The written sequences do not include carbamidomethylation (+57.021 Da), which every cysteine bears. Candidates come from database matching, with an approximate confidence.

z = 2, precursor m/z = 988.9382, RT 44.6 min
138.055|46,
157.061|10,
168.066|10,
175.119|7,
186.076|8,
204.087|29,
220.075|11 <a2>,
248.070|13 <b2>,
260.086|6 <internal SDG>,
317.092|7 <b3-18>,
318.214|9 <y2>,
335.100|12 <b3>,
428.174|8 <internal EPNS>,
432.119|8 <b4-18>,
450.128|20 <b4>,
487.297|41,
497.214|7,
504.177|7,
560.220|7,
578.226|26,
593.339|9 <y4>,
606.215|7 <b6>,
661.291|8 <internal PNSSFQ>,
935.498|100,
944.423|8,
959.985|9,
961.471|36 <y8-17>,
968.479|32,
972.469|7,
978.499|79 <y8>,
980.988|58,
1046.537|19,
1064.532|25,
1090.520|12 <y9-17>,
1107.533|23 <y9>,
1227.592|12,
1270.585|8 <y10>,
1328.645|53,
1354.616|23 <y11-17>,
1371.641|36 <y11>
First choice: CSSDGVTYEPNSSFQK(+43.01)K
ID confidence: 0.85
Other possibilities: other [0.15]
Elemental formula: C82H125N23O32S | Theoretical neutral mass: 1975.8582 Da | Error: +1.9 ppm | Share of listed intensity explained: 39% | Bonds covered: 9 of 16 | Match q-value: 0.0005 | From protein: Uncharacterized protein (DPMN_031328, A0A9D4M2D1) | Residues: 38-54 | Organism: Dreissena polymorpha | Order not fixed by the main ion series: C1-S2, G5-V6, P10-S13, F14-Q15, K16-K17

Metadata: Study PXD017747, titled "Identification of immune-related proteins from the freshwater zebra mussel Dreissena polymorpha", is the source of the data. organism=Dreissena polymorpha. Digestion: trypsin. Data acquired on Q Exactive HF.